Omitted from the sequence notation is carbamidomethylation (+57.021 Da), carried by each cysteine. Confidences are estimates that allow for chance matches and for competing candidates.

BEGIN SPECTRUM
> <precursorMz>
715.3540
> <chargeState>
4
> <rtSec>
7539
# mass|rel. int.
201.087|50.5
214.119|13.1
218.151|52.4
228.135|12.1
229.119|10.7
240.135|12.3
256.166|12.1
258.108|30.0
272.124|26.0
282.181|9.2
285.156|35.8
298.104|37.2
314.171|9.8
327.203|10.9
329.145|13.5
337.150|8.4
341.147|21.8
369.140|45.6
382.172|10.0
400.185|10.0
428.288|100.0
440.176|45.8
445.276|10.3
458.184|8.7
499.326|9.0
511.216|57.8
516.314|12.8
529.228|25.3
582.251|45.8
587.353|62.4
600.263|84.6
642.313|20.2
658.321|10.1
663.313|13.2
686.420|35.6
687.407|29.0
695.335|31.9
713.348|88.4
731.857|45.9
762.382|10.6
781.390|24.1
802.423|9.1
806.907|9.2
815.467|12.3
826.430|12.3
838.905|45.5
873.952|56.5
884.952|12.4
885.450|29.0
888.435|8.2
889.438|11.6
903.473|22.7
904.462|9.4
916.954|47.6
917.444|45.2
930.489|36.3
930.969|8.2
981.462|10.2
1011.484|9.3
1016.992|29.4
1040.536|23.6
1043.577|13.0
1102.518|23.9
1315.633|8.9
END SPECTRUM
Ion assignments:
218.151 y2
428.288 y4
499.326 y5
687.407 y7
802.423 y8
903.473 y9
1040.536 y10
1315.633 y12
658.321 y12^2+
731.857 y13^2+
781.390 y14^2+
838.905 y15^2+
888.435 y16^2+
916.954 y17^2+
981.462 y18^2+
1016.992 y19^2+
201.087 b2
458.184 b5
529.228 b6
600.263 b7
713.348 b8
826.430 b9
806.907 y15-64^2+
884.952 y17-64^2+
298.104 b3-18
369.140 b4-18
440.176 b5-18
511.216 b6-18
582.251 b7-18
695.335 b8-18
214.119 AAA internal
256.166 AAL internal
258.108 ADA internal
272.124 GVD internal
282.181 APL internal
285.156 AAAA internal
314.171 IAE internal
327.203 AAAL internal
329.145 ADAA internal
Candidate peptides:
* EADAAAALIAEGVDVFM(+15.99)QHTDSTAPLAK | 0.99
Mods: oxidation on M17
Molecular formula: C123H196N32O44S
Calculated mass: 2857.3804 Da
Explained intensity: 70%
Bonds covered: 20 of 27
Source protein: Nucleoside-binding protein (Pden_1766, A1B2W9)
Residues: 198-225
Organism: Paracoccus denitrificans
Measured neutral mass: 2857.387 Da

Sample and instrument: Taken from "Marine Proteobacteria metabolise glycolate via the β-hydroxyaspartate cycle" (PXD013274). Species: Paracoccus denitrificans PD1222. Sample details: strain: PD1222; material: cells; time: mid-exponential phase; extract: SDS lysate, tryptic peptides (SP3). For digestion, trypsin was used. Spectrometer: Q Exactive.